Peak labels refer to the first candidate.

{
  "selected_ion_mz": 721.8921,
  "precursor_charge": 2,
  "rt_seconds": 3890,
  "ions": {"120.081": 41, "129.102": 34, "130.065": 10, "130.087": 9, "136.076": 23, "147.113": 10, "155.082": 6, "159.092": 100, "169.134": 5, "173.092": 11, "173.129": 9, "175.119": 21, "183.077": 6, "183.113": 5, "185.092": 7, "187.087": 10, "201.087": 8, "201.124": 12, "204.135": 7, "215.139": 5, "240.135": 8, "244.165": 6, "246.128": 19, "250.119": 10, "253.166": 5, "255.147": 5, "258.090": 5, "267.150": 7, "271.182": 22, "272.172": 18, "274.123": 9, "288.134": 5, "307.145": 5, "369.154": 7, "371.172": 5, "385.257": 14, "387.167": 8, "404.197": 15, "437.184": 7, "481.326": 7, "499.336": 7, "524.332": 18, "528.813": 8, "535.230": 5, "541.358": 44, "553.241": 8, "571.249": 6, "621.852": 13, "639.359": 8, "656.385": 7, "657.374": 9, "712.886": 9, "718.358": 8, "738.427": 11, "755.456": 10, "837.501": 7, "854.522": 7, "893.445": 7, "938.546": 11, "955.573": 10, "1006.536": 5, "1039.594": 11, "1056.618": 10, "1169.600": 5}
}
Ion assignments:
175.119 y1
272.172 y2
541.358 y4
656.385 y5
755.456 y6
854.522 y7
955.573 y8
1056.618 y9
528.813 y9²⁺
621.852 y10²⁺
657.374 y11²⁺
201.087 b2
387.167 b3
255.147 y2-NH3
524.332 y4-NH3
639.359 y5-NH3
738.427 y6-NH3
837.501 y7-NH3
938.546 y8-NH3
1039.594 y9-NH3
183.077 b2-H2O
369.154 b3-H2O
571.249 b5-H2O
173.092 a2
712.886 precursor-H2O²⁺
173.129 internal-TV-CO
183.113 internal-TV-H2O
201.124 internal-TV
288.134 internal-WT
159.092 imm. W
Best candidate: EAWTTVVDLRPR - firm, 99%
Modifications: none
Elemental formula: C64H103N19O19
Calculated monoisotopic mass: 1441.7678 Da
Precursor mass error: +1.3 ppm
Matched intensity: 54%
From protein: Flagellar motor switch protein FliM (fliM, F7IW30)
Location: 166-177
Protein's organism: Treponema denticola
Neutral mass: 1441.770 Da
Order not fixed by the main ion series: L9-R10

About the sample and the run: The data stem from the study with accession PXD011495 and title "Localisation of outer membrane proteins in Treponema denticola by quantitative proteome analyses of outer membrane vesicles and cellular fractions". The sample was prepared from Treponema denticola ATCC 35405. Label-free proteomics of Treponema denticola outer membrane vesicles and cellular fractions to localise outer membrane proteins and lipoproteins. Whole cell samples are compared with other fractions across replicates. Sample conditions: strain: ATCC 35405. Enzyme used for proteolysis: trypsin. Fragmentation by HCD; spectra measured on Q Exactive.